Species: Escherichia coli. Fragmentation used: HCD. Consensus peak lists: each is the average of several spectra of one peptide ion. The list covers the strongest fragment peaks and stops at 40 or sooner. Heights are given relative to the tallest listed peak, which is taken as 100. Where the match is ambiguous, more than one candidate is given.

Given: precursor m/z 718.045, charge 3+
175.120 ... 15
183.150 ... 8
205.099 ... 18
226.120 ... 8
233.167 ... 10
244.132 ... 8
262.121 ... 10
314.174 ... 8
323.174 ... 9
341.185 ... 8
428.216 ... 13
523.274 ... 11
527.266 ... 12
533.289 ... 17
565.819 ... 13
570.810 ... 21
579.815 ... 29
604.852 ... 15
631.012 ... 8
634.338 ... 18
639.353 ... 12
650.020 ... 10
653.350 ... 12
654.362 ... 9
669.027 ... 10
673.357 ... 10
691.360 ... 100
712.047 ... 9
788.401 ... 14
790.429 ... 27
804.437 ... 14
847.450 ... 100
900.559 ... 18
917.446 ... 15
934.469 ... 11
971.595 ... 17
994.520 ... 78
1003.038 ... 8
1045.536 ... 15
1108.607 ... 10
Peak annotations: y(1) at 175.120 | y(5) at 533.289 | y(6) at 634.338 | y(7) at 691.360 | y(8) at 790.429 | y(9) at 847.450 | y(10) at 994.520 | y(15)++ at 804.437 | y(18)+++ at 631.012 | y(19)+++ at 650.020 | y(20)++ at 1003.038 | y(20)+++ at 669.027 | b(2) at 205.099 | b(3) at 262.121 | b(8) at 788.401 | b(9) at 917.446 | b(10) at 1045.536 | b(10)++ at 523.274 | b(11)++ at 579.815 | b(12)++ at 653.350 | b(6)-H2O at 527.266 | b(11)-H2O++ at 570.810 | parent-H2O+++ at 712.047 | int(KD) at 244.132 | int(GPSV) at 341.185
Candidate: FGGPSVKDEKLFGVGTGMGLR
Confidence: 99%
Modifications: none; Molecular formula: C96H154N26O28S; Monoisotopic mass: 2151.1147 Da; Share of listed intensity explained: 78%; From protein: Histidine-binding periplasmic protein (hisJ, P0AEU0); Location: 202-222; Protein's organism: Escherichia coli; Order not fixed by the main ion series: P4-V6, K7-D8, G17-L20